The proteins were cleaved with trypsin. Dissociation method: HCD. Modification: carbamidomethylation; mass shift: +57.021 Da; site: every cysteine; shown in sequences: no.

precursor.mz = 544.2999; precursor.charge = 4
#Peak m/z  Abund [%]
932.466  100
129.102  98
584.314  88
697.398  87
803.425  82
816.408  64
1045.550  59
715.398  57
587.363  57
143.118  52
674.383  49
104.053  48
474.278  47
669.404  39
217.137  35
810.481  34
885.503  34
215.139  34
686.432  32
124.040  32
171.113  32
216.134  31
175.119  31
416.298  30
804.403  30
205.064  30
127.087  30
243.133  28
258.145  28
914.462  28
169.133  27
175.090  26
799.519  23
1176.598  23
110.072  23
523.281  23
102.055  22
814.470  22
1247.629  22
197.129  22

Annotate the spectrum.
102.055 is immonium E; 104.053 is immonium M; 129.102 is y1-H2O; 143.118 is a2; 171.113 is b2; 215.139 is internal EL-CO; 216.134 is internal SK; 243.133 is internal EL; 258.145 is internal GIS; 416.298 is y3; 523.281 is y8++; 674.383 is y5; 715.398 is b7; 803.425 is y6; 914.462 is y7-H2O; 932.466 is y7; 1045.550 is y8; 1176.598 is y9; 1247.629 is y10

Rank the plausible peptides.
IGISKSELVAMLEEEELRK (confidence 99%)
Another precursor seems to contribute: NRELAILLGM[Oxidation]LDPAEKDEK (4+, m/z 543.54): 584.314 is b5; 697.398 is b6; 810.481 is b7; 816.408 is y7